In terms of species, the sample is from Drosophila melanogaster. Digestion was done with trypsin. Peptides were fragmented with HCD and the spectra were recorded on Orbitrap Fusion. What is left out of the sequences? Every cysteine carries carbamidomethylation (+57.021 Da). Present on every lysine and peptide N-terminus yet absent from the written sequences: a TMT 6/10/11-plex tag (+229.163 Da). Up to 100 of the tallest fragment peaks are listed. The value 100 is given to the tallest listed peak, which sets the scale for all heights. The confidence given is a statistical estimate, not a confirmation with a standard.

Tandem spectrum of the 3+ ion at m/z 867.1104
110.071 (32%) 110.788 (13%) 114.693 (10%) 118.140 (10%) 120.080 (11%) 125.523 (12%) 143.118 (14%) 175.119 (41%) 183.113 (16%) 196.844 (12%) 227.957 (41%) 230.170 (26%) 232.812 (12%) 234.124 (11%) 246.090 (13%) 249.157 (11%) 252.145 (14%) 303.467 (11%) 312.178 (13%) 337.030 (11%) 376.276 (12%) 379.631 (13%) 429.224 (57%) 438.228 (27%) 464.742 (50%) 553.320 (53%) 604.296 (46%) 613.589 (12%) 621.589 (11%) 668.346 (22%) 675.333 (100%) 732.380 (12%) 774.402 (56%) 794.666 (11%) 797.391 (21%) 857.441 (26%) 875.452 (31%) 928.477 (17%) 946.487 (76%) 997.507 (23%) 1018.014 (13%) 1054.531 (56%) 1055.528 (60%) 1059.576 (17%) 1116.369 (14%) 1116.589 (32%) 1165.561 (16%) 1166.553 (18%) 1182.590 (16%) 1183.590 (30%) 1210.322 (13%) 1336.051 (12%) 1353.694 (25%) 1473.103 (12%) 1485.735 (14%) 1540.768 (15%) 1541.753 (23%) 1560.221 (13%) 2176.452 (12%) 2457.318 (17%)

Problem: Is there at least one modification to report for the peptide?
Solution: None to report.

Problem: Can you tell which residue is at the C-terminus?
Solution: R = arginine.

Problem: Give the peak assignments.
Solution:
175.119 → y1 +R
312.178 → y2 +H
553.320 → y4 +QL
668.346 → y5 +D
797.391 → y6 +E
997.507 → y8 +SL
1054.531 → y9 +G
1182.590 → y10 +Q
1540.768 → y14
604.296 → b3 +QMD
675.333 → b4 +A
774.402 → b5 +V
875.452 → b6 +T
946.487 → b7 +A
1059.576 → b8 +I
1116.589 → b9 +G
1165.561 → y10-NH3
857.441 → b6-H2O
928.477 → b7-H2O
246.090 → int(GMG)
110.071 → imm(H)
230.170 → intact tag
1055.528 → y9 iso1

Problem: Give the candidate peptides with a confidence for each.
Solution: {"QMDAVTAIGMGLQGSLEDQLHR": 0.99}

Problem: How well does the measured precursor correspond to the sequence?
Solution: Compared with the calculated m/z (867.1105), the error amounts to -0.1 ppm.

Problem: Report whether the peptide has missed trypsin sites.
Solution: No.

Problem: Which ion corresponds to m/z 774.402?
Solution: m/z 774.402 is identified as b5, representing the first 5 residues (QMDAV), charge 1+.